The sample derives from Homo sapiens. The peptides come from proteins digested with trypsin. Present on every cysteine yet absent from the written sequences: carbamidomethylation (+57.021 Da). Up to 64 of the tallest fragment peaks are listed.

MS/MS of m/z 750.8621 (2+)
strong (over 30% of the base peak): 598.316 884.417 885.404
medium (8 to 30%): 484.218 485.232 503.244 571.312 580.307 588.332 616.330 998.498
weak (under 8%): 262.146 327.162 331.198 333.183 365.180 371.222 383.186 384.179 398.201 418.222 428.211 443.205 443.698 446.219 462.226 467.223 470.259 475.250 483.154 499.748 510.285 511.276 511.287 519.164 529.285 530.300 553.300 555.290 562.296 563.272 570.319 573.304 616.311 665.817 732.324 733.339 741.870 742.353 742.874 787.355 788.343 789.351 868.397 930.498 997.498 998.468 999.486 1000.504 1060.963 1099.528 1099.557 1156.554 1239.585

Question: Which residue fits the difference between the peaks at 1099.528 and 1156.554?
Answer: The step is 57.026; glycine (G) has residue mass 57.021 and matches it.

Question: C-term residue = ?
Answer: Arginine, written R.

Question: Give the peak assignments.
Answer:
262.146 y2
333.183 y3
462.226 y4
788.343 y8
885.404 y9
443.205 y9++
998.498 y10
499.748 y10++
1099.528 y11
1156.554 y12
665.817 y14++
503.244 b6
616.330 b7
1239.585 b14
327.162 b4-H2O
485.232 b6-H2O
598.316 b7-H2O
475.250 a6
588.332 a7
741.870 precursor-H2O++
742.353 precursor-NH3++

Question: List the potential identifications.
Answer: GLSSGTLPGPGN[Deamidated]EASR - 0.95

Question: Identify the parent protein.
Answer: Gastric inhibitory polypeptide receptor (GIPR, P48546), residues 445 to 460.